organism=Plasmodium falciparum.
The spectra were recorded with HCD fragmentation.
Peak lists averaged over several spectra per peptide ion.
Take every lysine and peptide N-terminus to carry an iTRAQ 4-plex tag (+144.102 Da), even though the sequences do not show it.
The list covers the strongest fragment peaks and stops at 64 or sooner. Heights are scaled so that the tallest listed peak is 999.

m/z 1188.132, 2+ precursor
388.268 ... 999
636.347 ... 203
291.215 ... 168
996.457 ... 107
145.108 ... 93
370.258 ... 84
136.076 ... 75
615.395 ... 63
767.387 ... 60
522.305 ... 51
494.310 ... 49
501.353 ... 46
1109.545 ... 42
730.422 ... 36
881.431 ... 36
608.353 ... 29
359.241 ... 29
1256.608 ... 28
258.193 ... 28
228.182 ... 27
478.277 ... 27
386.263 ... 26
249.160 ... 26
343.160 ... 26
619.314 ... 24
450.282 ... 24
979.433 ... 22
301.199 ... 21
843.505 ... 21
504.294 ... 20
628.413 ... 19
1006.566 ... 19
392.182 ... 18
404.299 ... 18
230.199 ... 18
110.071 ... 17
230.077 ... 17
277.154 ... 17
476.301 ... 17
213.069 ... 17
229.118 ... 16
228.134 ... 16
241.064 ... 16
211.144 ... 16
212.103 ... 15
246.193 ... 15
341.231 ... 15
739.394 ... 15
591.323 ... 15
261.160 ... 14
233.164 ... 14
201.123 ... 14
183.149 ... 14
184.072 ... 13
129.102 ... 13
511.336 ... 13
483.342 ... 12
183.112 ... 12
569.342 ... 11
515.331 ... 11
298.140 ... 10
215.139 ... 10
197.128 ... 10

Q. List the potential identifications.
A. ITYNMNDLFLYIDNIPK (secure, 99%)

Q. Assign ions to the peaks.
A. Y immonium at 136.076; tag ion at 145.108; int(IP-28) at 183.149; int(DL-28) at 201.123; int(IP) at 211.144; int(NI) at 228.134; int(DL) at 229.118; int(ND) at 230.077; a1 at 230.199; int(LF-28) at 233.164; int(LY-28) at 249.160; b1 at 258.193; int(LF) at 261.160; int(LY) at 277.154; y1 at 291.215; b2-18 at 341.231; int(NDL) at 343.160; b2 at 359.241; y2-18 at 370.258; y2 at 388.268; int(YID) at 392.182; y3-18 at 483.342; a3 at 494.310; y3 at 501.353; b3-18 at 504.294; b3 at 522.305; a4 at 608.353; y4 at 615.395; b4 at 636.347; y5 at 730.422; a5 at 739.394; b5 at 767.387; y6 at 843.505; b6 at 881.431; b7-17 at 979.433; b7 at 996.457; y7 at 1006.566; b8 at 1109.545; b9 at 1256.608

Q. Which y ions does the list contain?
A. y1, y2, y3, y4, y5, y6 and y7.

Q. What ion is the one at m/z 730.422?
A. The signal at m/z 730.422 is annotated y5: the last 5 residues (DNIPK), charge 1+.